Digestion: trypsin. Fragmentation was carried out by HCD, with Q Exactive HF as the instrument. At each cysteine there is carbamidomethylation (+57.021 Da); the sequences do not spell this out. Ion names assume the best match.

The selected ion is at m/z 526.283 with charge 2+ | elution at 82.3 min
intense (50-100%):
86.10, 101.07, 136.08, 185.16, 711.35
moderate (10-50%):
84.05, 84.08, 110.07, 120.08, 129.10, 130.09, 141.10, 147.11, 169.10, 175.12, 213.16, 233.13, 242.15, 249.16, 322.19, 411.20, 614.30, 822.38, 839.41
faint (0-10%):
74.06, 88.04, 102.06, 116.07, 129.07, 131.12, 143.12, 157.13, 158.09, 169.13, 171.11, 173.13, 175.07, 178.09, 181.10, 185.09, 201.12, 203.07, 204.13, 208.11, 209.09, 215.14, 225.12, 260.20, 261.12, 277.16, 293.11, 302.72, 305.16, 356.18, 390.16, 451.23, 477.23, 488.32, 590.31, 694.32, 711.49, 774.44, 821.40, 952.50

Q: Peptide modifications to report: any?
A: No.

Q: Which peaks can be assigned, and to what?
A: {"175.12": "y1", "322.19": "y2", "451.23": "y3", "614.30": "y4", "711.35": "y5", "356.18": "y5++", "839.41": "y6", "952.50": "y7", "213.16": "b2", "158.09": "y1-NH3", "305.16": "y2-NH3", "694.32": "y5-NH3", "821.40": "y6-H2O", "822.38": "y6-NH3", "411.20": "y6-H2O++", "185.16": "a2", "233.13": "int PY-CO", "242.15": "int LQ", "261.12": "int PY", "293.11": "int YE", "390.16": "int PYE", "84.05": "imm(E-H2O)", "86.10": "imm(L/I)", "101.07": "imm(Q)", "102.06": "imm(E)", "120.08": "imm(F)", "136.08": "imm(Y)"}

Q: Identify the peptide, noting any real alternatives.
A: VLQPYEFR - very high, 99%

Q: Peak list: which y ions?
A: y1, y2, y3, y4, y5, y6 and y7.

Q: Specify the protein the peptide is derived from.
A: RNA helicase (C24H12.4, O17157, Caenorhabditis elegans), residues 502 to 509.